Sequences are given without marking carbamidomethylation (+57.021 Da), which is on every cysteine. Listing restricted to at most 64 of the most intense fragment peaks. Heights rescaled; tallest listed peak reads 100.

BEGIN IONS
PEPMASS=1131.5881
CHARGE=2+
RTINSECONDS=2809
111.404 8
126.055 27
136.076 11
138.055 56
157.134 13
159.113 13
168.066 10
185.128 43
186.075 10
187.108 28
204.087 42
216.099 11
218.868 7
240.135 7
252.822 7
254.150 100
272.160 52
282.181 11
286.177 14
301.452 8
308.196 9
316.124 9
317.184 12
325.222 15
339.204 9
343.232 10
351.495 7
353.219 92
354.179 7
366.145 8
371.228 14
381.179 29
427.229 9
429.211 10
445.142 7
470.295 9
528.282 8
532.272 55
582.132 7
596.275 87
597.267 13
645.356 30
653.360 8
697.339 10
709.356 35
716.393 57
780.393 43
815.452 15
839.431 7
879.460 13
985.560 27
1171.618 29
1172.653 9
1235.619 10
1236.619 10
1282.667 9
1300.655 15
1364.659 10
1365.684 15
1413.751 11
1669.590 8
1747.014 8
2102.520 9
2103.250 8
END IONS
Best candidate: ALSVVSNNIEGEGLVALSQSM[Oxidation]K
Probability: 99%
Modified residues: oxidation on M21; Chemical formula: C95H164N26O35S; Calculated mass: 2261.1573 Da; Explained intensity: 65%; Cleavages seen: 11 of 21; Protein match: Leucine-rich repeat-containing protein 34 (LRRC34, Q8IZ02); Position in protein: 355-376; Observed mass: 2261.162 Da; Order taken from the database: A1-L2, S6-I9, G11-L14, S18-Q19, S20-K22
Identified fragments:
157.134  a2
159.113  int(SV-CO)
185.128  b2
187.108  int(SV)
216.099  int(SQ)
254.150  b3-H2O
272.160  b3
286.177  int(SVV)
316.124  int(SNN)
317.184  y3-CH4SO
343.232  a4
353.219  b4-H2O
371.228  b4
381.179  y3
429.211  int(SNNI)
470.295  b5
532.272  y5-CH4SO
596.275  y5
645.356  y6-CH4SO
653.360  b7-H2O
709.356  y6
716.393  y7-CH4SO
780.393  y7
879.460  y8
1235.619  y12
1236.619  y12 isotope
1364.659  y13
1365.684  b14-H2O
1413.751  y14-CH4SO

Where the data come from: organism=Homo sapiens. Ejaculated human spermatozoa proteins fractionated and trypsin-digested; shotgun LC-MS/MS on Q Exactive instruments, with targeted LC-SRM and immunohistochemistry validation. Conditions of this sample: material: ejaculated spermatozoa. The peptides result from digestion with trypsin. Which fragmentation method? HCD.